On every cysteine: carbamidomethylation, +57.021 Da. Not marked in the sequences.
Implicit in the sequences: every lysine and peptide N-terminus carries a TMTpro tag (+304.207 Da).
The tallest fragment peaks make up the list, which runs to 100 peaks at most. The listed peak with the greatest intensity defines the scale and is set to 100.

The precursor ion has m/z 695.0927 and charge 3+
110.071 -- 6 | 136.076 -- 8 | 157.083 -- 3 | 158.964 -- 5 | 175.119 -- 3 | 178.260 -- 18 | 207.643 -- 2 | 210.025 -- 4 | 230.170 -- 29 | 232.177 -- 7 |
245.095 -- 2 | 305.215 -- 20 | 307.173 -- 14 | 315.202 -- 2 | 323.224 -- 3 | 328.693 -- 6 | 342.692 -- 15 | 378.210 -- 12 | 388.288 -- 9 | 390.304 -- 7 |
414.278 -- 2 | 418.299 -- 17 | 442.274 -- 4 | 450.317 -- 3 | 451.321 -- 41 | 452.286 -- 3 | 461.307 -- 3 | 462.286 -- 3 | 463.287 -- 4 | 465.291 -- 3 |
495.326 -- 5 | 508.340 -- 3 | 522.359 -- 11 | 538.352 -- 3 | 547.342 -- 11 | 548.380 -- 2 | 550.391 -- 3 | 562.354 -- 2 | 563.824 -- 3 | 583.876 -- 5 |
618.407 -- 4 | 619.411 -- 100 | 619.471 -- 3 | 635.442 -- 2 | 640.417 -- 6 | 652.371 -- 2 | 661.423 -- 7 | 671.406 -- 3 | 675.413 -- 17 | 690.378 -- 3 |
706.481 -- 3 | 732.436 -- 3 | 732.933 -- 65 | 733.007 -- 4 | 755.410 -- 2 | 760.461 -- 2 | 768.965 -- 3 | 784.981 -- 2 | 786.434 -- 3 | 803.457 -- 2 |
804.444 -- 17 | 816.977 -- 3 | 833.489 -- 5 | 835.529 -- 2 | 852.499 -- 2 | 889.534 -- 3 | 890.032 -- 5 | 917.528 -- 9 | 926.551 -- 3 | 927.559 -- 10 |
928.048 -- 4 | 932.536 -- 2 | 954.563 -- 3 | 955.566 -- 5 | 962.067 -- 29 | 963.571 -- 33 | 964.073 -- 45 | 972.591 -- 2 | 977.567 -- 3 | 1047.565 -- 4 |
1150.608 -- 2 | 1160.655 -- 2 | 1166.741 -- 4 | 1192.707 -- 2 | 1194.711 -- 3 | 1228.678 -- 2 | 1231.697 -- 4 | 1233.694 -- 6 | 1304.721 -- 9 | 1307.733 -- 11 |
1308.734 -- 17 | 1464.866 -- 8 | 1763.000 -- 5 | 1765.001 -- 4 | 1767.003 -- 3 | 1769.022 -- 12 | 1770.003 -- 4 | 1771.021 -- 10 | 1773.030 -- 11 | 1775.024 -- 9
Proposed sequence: LEQELKDPAK
Certainty: confident
Close rivals: none
Mods: only the fixed ones
Formula: C75[13C]21H162N16[15N]6O27
Monoisotopic mass: 2082.2506 Da
Precursor mass error: +2.7 ppm
Bonds covered: 7 of 9
Protein's organism: Mus musculus
Order taken from the database: Q3-E4, K6-D7
Interpreted peaks: y3 = 619.411; b7²⁺ = 732.933; y1 = 451.321; tag ion = 305.215; b1 = 418.299; b4 = 804.444; y2 = 522.359; b2 = 547.342; b5 = 917.528; b7 = 1464.866; int LKD = 661.423; a1 = 390.304; y6²⁺ = 640.417; y5²⁺ = 583.876; y9²⁺ = 833.489; y5 = 1166.741; a5 = 889.534; b4-H2O = 786.434; b9²⁺ = 816.977; y8²⁺ = 768.965; y8-NH3²⁺ = 760.461

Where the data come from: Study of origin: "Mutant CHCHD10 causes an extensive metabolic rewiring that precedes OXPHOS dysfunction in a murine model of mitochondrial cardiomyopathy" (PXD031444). The biological material was derived from Mus musculus. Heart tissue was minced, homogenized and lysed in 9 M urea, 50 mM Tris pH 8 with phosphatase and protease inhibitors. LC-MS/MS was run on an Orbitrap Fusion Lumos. The sample: material: heart. The peptides come from proteins digested with trypsin. How were the spectra acquired? On Orbitrap Fusion Lumos, using HCD.